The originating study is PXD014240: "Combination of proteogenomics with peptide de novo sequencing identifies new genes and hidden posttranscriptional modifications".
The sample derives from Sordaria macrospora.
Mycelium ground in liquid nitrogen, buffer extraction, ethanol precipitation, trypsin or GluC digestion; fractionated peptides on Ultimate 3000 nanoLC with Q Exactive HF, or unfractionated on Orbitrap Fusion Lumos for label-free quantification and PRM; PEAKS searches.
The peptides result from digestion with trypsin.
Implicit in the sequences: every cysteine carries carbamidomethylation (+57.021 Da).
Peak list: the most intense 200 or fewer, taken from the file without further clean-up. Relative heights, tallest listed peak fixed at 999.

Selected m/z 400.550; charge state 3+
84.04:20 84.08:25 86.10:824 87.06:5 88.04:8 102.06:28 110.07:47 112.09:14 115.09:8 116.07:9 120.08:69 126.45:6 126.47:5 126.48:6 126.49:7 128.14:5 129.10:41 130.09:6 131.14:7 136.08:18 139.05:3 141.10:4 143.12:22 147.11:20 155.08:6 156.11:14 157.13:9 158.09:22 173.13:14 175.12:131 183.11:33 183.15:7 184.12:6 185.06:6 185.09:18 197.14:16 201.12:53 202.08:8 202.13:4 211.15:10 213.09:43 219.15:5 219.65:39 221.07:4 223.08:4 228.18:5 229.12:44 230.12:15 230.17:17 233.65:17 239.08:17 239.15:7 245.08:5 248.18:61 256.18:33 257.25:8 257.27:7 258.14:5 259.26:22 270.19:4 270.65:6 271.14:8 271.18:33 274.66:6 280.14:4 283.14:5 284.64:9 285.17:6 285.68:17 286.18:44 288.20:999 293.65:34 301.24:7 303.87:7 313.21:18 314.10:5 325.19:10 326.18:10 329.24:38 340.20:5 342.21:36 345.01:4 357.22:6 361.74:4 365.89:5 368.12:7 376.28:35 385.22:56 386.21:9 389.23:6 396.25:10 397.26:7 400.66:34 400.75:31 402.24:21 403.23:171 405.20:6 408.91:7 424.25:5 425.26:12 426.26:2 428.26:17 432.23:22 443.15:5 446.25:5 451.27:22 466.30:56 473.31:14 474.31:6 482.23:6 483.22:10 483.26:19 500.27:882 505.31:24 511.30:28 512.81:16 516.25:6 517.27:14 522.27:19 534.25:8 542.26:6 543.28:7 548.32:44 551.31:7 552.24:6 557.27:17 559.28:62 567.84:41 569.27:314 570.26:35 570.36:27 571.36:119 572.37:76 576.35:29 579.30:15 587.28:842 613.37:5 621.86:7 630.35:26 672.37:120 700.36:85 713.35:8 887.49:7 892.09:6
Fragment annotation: 175.12 is y1, 288.20 is y2, 403.23 is y3, 613.37 is y5, 522.27 is y9^2+, 256.18 is b2, 385.22 is b3, 587.28 is b5, 700.36 is b6, 158.09 is y1-NH3, 270.19 is y2-H2O, 271.18 is y2-NH3, 386.21 is y3-NH3, 483.26 is y4-NH3, 239.15 is b2-NH3, 120.08 is b2-NH3^2+, 482.23 is b4-H2O, 483.22 is b4-NH3, 569.27 is b5-H2O, 228.18 is a2, 357.22 is a3, 559.28 is a5, 672.37 is a6, 173.13 is SL-CO internal, 183.11 is SL-H2O internal, 185.09 is PD-CO internal, 201.12 is SL internal, 213.09 is PD internal, 229.12 is VE internal, 245.08 is ED internal, 84.04 is imm(E-H2O), 86.10 is imm(L/I), 88.04 is imm(D), 102.06 is imm(E), 112.09 is imm(R-NH3), 184.12 is SL-H2O internal 13C, 202.13 is SL internal 13C, 230.12 is VE internal 13C
First choice: RVEDSLPDLR
Match probability: 99%
Runners-up: -
Mods: none
Molecular formula: C50H86N16O18
Explained intensity: 62%
Cleavages seen: 8 of 9
Organism: Sordaria macrospora